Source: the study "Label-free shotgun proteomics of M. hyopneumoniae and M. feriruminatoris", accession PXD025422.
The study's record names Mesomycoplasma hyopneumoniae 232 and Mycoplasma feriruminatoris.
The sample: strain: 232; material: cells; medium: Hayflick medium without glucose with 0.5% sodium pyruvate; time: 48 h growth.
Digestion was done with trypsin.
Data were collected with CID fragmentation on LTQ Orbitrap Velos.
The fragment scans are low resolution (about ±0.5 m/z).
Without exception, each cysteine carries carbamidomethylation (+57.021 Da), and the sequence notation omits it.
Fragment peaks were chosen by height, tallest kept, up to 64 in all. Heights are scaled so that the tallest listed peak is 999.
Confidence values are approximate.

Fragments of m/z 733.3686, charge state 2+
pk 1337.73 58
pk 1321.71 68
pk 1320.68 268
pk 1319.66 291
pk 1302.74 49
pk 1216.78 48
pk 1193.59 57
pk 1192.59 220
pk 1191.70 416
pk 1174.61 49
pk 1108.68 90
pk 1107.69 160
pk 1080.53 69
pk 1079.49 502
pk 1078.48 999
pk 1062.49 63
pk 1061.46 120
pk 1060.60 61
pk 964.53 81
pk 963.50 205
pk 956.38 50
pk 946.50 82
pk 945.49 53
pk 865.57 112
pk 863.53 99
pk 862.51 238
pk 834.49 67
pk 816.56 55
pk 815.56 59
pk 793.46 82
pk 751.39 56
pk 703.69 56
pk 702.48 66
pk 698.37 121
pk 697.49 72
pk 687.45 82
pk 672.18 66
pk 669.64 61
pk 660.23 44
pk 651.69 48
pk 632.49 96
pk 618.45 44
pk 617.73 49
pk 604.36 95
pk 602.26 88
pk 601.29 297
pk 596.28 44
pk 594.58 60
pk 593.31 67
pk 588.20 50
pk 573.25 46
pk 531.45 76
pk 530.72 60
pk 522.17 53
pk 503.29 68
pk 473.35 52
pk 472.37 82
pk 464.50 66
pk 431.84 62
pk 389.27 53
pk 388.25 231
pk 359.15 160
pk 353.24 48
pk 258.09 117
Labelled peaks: y3 +LQK (388.25); y4 +D (503.29); y5 +T (604.36); y6 +F (751.39); y7 +N (865.57); y9 +LE (1107.69); b3 +RSD (359.15); b4 +L (472.37); b5 +E (601.29); b7 +NF (862.51); b8 +T (963.50); b9 +D (1078.48); b10 +L (1191.70); b11 +Q (1319.66); y2-NH3 (258.09); b6-H2O (697.49); b6-NH3 (698.37); b8-H2O (945.49); b8-NH3 (946.50); b9-H2O (1060.60); b9-NH3 (1061.46); b10-NH3 (1174.61); b11-NH3 (1302.74); a5 (573.25); a6 (687.45); a7 (834.49); y3 isotope (389.27); b5 isotope (602.26); b7 isotope (863.53); b8 isotope (964.53); b9-NH3 isotope (1062.49); b9 isotope (1079.49); y9 isotope (1108.68); b10 isotope (1192.59); b11 isotope (1320.68)
Candidates, best first:
1) RSDLENFTDLQK, 0.99
Formula: C62H100N18O23
Theoretical neutral mass: 1464.7209 Da
Precursor error: +1.2 ppm
Matched intensity: 77%
Backbone bonds with an ion: 9 of 11
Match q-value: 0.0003
Source protein: Lipoprotein (mhp378, Q600S6)
Protein positions: 270-281